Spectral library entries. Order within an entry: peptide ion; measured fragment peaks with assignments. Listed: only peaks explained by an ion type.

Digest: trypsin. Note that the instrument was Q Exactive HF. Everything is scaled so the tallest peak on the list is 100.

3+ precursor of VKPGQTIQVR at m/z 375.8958
158.092 20 y1-NH3
175.118 97 y1
228.169 3 b2
274.186 23 y2
283.139 14 int. PGQ
385.217 14 y3-NH3
402.244 100 y3
449.757 16 y8++
513.806 9 y9++
515.327 28 y4
616.374 26 y5
801.453 22 y7
Conf.: 0.99